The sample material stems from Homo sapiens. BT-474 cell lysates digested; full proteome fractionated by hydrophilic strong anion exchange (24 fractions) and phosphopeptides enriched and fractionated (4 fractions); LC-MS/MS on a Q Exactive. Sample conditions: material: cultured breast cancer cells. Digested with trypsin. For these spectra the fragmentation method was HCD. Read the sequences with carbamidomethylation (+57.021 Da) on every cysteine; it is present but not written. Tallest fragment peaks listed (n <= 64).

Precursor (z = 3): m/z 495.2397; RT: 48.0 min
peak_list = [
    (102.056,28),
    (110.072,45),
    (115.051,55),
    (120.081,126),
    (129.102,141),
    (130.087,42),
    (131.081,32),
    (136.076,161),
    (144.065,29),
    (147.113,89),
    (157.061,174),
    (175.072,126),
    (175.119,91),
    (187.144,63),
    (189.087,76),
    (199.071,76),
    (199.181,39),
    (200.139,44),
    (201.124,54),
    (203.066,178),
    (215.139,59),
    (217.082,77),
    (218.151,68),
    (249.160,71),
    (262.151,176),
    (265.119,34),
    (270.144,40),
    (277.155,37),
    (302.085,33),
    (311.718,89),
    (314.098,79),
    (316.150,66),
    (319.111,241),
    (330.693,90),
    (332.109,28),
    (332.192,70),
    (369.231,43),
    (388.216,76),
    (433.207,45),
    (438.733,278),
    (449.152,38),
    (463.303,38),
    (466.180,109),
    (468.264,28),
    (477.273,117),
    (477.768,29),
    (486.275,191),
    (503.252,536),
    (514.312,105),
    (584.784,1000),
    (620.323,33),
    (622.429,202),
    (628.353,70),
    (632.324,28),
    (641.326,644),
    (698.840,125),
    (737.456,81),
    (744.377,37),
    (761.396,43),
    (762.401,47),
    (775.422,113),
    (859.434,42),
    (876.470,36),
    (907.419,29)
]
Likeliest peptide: SDLYESELRESR
Confidence: confident, 99%
PTMs: none
Molecular formula: C61H98N18O25
Theoretical neutral mass: 1482.6951 Da
Matched intensity: 55%
Cleavages seen: 8 of 11
Protein's organism: Homo sapiens
Neutral mass: 1482.697 Da
Residues whose order the peaks leave open: S6-E7, L8-E10
What each peak is:
- y9^2, 584.784
- y10^2, 641.326
- y8^2, 503.252
- y7^2, 438.733
- b2, 203.066
- y2, 262.151
- immonium Y, 136.076
- a2, 175.072
- y11^2, 698.840
- y1, 175.119
- y5^2, 330.693
- int(ES), 217.082
- int(ES-CO), 189.087
- int(ES-H2O), 199.071
- int(LY-CO), 249.160
- b3, 316.150
- y7-NH3, 859.434
- int(LY), 277.155
- y10-H2O^2, 632.324
- immonium E, 102.056